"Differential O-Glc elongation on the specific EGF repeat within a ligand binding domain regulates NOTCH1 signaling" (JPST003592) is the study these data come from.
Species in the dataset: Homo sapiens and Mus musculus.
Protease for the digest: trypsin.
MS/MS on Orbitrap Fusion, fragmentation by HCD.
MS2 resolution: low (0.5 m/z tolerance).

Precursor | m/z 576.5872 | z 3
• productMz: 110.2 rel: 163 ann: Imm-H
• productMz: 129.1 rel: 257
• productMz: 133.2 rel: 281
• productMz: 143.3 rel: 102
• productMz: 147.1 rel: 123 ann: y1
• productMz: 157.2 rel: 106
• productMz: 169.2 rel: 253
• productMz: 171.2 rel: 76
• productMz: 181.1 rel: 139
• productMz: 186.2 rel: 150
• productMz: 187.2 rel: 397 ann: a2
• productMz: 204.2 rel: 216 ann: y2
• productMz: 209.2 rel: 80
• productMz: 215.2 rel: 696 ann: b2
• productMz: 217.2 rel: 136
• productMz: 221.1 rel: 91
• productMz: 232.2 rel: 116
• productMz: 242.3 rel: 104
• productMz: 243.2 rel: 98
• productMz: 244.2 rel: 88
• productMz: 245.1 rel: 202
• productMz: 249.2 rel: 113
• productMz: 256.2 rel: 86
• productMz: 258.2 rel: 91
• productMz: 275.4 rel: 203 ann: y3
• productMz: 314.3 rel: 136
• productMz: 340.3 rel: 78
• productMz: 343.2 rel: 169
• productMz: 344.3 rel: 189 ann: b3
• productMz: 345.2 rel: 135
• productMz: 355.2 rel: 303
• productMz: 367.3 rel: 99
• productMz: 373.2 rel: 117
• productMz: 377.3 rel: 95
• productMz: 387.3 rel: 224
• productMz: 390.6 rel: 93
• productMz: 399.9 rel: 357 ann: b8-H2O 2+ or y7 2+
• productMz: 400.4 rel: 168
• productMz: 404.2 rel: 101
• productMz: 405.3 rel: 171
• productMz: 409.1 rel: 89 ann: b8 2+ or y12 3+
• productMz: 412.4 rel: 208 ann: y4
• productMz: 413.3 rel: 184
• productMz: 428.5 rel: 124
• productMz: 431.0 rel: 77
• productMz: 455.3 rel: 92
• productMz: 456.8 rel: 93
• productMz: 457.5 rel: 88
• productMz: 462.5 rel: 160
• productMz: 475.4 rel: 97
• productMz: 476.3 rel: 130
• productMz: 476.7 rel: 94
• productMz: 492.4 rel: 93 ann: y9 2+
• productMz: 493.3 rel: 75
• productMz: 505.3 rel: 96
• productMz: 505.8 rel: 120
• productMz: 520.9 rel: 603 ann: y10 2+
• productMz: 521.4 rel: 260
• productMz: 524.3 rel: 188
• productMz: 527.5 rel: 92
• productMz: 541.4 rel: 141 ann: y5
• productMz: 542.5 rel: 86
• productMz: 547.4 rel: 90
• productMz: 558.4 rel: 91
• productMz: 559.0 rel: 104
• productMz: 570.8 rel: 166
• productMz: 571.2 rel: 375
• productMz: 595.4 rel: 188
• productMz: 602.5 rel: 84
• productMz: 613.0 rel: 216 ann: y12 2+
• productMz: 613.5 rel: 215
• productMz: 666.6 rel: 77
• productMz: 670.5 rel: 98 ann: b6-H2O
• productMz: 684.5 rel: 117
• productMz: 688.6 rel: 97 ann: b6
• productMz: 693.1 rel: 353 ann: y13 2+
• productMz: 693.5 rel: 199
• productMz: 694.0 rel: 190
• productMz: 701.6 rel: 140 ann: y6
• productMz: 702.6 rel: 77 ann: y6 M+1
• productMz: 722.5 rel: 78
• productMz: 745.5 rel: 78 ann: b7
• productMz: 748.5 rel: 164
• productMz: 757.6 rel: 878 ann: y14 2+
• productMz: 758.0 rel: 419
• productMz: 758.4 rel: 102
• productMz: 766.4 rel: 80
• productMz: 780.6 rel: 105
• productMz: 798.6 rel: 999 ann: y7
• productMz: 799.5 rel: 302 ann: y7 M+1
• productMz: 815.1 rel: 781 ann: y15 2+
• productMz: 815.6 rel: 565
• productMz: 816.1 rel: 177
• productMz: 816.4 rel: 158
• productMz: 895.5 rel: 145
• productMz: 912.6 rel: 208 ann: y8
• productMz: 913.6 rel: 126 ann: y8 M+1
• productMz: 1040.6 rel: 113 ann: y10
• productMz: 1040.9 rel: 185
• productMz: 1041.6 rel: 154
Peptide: VDEC(cam)ALGANPC(cam)EHAGK, very strong, 99%
Monoisotopic mass: 1726.7403 Da
Mass error: -0.3 ppm
Bond coverage: 14 of 15
From protein: Neurogenic locus notch homolog protein 1 (Notch1, Q01705)
Position in protein: 413-428
Peptide ends: one end was not made by the enzyme
Order not fixed by the main ion series: A5-L6